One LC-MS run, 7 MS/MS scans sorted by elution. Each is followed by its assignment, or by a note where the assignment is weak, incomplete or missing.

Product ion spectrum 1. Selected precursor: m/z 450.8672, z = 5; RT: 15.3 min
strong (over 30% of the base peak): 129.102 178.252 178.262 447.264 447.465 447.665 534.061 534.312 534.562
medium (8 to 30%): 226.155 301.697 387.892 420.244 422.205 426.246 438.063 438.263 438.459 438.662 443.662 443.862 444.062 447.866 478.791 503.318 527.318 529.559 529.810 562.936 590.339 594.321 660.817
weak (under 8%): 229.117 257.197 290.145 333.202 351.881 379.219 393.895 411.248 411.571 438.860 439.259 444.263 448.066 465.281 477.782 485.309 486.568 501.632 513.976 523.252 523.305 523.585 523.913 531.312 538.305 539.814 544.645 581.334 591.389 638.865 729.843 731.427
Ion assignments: y2-H2O = 229.117, y5²⁺ = 301.697, y9³⁺ = 351.881, b7-H2O²⁺ = 411.248, parent-H2O⁵⁺ = 447.264, parent-NH3⁵⁺ = 447.465, parent-NH3⁵⁺ iso1 = 447.665, parent-NH3⁵⁺ iso2 = 447.866, parent-NH3⁵⁺ iso3 = 448.066, b4-H2O = 465.281, y8²⁺ = 478.791, y4-H2O = 485.309, y4 = 503.318, y13³⁺ = 513.976, y9²⁺ = 527.318, b9-H2O²⁺ = 539.814, b10-H2O²⁺ = 590.339, b5-H2O = 594.321, b11-H2O²⁺ = 638.865, y6 = 731.427
Peptide candidates:
* EPKKEVKKETPPKEVKKEV (confidence 90%)
Modifications: none; Elemental formula: C101H176N26O31; Calculated monoisotopic mass: 2249.2995 Da; Precursor mass error: +0.1 ppm; Bond coverage: 6 of 18; Residues whose order the peaks leave open: E1-V6, K7-T10, P12-K13, K16-V19

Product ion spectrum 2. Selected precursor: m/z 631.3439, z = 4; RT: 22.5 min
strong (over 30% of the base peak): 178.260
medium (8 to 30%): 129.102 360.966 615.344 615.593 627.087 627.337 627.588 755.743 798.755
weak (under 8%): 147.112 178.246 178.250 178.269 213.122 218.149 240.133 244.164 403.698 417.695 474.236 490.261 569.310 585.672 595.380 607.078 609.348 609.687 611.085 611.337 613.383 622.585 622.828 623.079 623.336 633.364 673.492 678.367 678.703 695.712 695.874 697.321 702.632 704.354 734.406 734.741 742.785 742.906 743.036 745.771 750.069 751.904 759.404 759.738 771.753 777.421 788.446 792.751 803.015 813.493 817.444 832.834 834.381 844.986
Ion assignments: y1-H2O = 129.102, y1 = 147.112, b2-H2O = 240.133, b8²⁺ = 417.695, b9²⁺ = 474.236, y4 = 490.261, b15³⁺ = 569.310, y15³⁺ = 609.348, parent-CH4SO⁴⁺ = 615.344, parent-CH4SO⁴⁺ iso1 = 615.593, parent-NH3⁴⁺ = 627.087, parent-NH3⁴⁺ iso1 = 627.337, parent-NH3⁴⁺ iso2 = 627.588, b18³⁺ = 678.367, b18³⁺ iso1 = 678.703, b7 = 697.321, y6 = 704.354, y20³⁺ = 755.743, y13²⁺ = 788.446, b21³⁺ = 792.751, y21³⁺ = 798.755, y7 = 817.444, b8 = 834.381, y14²⁺ = 844.986
Peptide candidates:
* KEGGPNNHLLKNM(ox)KKIVDQNTK (confidence 90%)
Modifications: oxidation on M13; Elemental formula: C107H184N34O34S; Calculated monoisotopic mass: 2521.3435 Da; Precursor mass error: +1.2 ppm; Bond coverage: 9 of 21; Residues whose order the peaks leave open: G3-N7, L10-K15, V17-D18, Q19-T21

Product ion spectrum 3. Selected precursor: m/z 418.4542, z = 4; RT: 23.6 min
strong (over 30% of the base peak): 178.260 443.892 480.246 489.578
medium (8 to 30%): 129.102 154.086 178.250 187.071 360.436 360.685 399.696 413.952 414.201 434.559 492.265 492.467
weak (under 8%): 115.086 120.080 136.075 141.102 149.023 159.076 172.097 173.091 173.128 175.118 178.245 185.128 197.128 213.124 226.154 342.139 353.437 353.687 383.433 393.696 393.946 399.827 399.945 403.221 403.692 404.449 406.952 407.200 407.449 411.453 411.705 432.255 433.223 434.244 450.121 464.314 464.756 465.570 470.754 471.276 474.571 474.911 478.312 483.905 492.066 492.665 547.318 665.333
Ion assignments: no assignments
Peptide candidates: unidentified

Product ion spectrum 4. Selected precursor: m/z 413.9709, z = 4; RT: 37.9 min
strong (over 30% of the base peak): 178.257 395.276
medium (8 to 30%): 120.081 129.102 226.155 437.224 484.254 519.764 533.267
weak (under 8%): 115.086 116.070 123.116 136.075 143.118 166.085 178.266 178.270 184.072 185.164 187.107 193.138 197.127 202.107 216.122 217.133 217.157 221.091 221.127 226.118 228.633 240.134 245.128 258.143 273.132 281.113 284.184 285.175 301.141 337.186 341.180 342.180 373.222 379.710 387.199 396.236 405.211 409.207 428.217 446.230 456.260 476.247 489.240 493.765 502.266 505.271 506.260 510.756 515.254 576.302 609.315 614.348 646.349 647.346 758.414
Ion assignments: Imm-F = 120.081, y1 = 166.085, b2-H2O = 240.134, b2 = 258.143, y2 = 281.113, b3-H2O = 337.186, PKD internal = 341.180, KPF internal = 373.222, y3 = 409.207, y8²⁺ = 476.247, b4-H2O = 484.254, b4 = 502.266, y4 = 506.260, y9-H2O²⁺ = 510.756, y9²⁺ = 519.764, y10²⁺ = 576.302
Peptide candidates:
* EKPFISSRTTPKDF (confidence 99%)
Modifications: none; Elemental formula: C75H117N19O23; Calculated monoisotopic mass: 1651.8570 Da; Precursor mass error: -1.5 ppm; Bond coverage: 8 of 13; Residues whose order the peaks leave open: E1-K2, P3-F4, S7-T10

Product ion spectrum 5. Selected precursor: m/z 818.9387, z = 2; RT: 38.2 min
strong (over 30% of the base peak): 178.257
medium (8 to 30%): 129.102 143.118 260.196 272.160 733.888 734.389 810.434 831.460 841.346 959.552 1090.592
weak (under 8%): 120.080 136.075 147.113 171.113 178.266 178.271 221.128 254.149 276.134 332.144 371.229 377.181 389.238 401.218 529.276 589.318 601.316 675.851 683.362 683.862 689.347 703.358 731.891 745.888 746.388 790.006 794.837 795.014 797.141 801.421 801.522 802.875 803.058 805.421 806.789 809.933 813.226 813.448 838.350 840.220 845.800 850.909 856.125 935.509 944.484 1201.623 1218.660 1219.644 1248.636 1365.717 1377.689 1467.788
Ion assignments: Imm-F = 120.080, y1-H2O = 129.102, a2 = 143.118, y1 = 147.113, b2 = 171.113, b3-H2O = 254.149, y2 = 260.196, b3 = 272.160, FQ internal = 276.134, y3-H2O = 371.229, TFQ internal = 377.181, y3 = 389.238, b4-H2O = 401.218, b5-H2O = 529.276, y5 = 589.318, y10-NH3²⁺ = 601.316, y11²⁺ = 683.362, y11²⁺ iso1 = 683.862, b12²⁺ = 689.347, y6 = 703.358, y12²⁺ = 733.888, y12²⁺ iso1 = 734.389, b13²⁺ = 745.888, parent-H2O²⁺ = 809.933, parent-NH3²⁺ = 810.434, y7-H2O = 813.448, y7 = 831.460, y8 = 959.552, y9 = 1090.592, y10-NH3 = 1201.623, y10 = 1218.660, b11 = 1248.636, y11 = 1365.717, b12 = 1377.689
Peptide candidates:
* GLTFQMKKNAEELK (confidence 99%)
Modifications: none; Elemental formula: C72H121N19O22S; Calculated monoisotopic mass: 1635.8654 Da; Precursor mass error: -1.6 ppm; Bond coverage: 11 of 13; Residues whose order the peaks leave open: G1-L2, A10-E11

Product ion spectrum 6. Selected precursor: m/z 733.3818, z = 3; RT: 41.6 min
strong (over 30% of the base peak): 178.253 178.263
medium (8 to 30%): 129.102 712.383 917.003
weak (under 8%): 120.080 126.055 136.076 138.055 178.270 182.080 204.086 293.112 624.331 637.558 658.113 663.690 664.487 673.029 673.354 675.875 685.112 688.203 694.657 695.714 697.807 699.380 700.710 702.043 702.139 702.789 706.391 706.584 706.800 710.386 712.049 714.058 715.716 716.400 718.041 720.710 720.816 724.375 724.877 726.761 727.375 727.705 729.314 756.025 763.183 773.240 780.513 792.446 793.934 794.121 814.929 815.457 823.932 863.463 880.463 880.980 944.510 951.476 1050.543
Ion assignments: Imm-F = 120.080, Imm-Y = 136.076, y1 = 182.080, y2-H2O = 293.112, b10²⁺ = 624.331, parent-CH4SO³⁺ = 712.049, parent-CH4SO³⁺ iso1 = 712.383, b12²⁺ = 724.375, b12²⁺ iso1 = 724.877, parent-H2O³⁺ = 727.375, parent-NH3³⁺ = 727.705, b14-H2O²⁺ = 814.929, b14²⁺ = 823.932, b15²⁺ = 880.463, b16²⁺ = 944.510, y8 = 951.476, y9 = 1050.543
Peptide candidates:
* RKNPKFM(ox)ETVAEKALQEY (confidence 90%)
Modifications: oxidation on M7; Elemental formula: C97H156N26O30S; Calculated monoisotopic mass: 2197.1201 Da; Precursor mass error: +1.6 ppm; Bond coverage: 7 of 17; Residues whose order the peaks leave open: R1-T9, A11-E12, K13-A14

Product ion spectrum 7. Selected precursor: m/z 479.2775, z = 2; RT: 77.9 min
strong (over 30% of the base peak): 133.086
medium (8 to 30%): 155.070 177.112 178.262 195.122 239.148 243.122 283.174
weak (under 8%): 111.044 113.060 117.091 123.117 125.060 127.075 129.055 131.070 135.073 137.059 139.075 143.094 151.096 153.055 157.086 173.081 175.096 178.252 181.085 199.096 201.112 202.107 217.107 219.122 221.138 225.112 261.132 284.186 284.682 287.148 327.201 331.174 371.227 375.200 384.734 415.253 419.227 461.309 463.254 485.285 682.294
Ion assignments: no assignments
Peptide candidates: not identified

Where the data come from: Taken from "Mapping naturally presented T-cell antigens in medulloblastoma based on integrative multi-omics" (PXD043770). Origin (species): Homo sapiens. The peptides went into the measurement without being digested by a protease. Instrument: Orbitrap Fusion Lumos, HCD.